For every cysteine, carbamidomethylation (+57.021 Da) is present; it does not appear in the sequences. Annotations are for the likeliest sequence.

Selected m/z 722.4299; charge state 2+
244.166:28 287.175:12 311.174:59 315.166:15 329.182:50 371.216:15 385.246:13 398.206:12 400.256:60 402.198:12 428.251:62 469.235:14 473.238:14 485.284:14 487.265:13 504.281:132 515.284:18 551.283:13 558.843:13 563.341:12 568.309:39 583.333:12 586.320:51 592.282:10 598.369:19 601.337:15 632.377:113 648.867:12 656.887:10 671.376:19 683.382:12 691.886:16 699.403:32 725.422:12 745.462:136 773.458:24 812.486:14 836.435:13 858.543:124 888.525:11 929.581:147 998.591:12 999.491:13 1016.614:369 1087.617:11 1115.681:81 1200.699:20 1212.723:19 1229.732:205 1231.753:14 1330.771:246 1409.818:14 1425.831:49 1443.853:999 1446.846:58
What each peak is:
y2 +PK 244.17
y4 +PY 504.28
y5 +K 632.38
y6 +I 745.46
y7 +I 858.54
y8 +A 929.58
y9 +S 1016.61
y10 +V 1115.68
y11 +N 1229.73
y12 +T 1330.77
b3 +ITN 329.18
b4 +V 428.25
b5 +S 515.28
b6 +A 586.32
b7 +I 699.40
b8 +I 812.49
b11 +KPY 1200.70
y12-H2O(2+) 656.89
b3-H2O 311.17
b6-H2O 568.31
a4 400.26
parent 1443.85
int. TNV 315.17
int. SAII 385.25
int. TNVS 402.20
Candidate peptides:
1. ITNVSAIIKPYPK [99%]
Elemental formula: C68H114N16O18
Calculated mass: 1442.8497 Da
Bond coverage: 10 of 12
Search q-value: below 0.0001
Stretches of unproven order: P10-Y11, P12-K13

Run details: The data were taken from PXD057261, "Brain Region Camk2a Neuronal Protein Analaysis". Derived from Mus musculus. Conditions of this sample: extract: BONCAT-labelled protein enrichment (DBCO beads). Digestion enzyme: trypsin. Run on timsTOF Pro.